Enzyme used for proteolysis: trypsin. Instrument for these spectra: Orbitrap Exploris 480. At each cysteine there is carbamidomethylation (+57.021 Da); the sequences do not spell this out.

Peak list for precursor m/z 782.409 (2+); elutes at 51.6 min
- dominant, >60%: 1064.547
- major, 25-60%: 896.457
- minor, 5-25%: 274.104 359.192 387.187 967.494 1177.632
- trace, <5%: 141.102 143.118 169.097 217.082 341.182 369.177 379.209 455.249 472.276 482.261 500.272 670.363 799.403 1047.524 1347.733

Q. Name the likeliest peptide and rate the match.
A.
1) SEGILPAPESSHALR, 0.99

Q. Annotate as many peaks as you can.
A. 670.363: y6+ | 799.403: y7+ | 896.457: y8+ | 967.494: y9+ | 1064.547: y10+ | 1177.632: y11+ | 1347.733: y13+ | 217.082: b2+ | 274.104: b3+ | 387.187: b4+ | 500.272: b5+ | 1047.524: y10-NH3+ | 369.177: b4-H2O+ | 482.261: b5-H2O+ | 359.192: a4+ | 472.276: a5+ | 141.102: int. PA-CO | 169.097: int. PA

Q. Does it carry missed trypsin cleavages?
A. Missed sites: 0.

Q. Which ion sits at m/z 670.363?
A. m/z 670.363 = y6+; the last 6 residues (SSHALR), charge 1+.

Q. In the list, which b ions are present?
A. b2, b3, b4 and b5.

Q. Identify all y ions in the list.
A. y6, y7, y8, y9, y10, y11 and y13.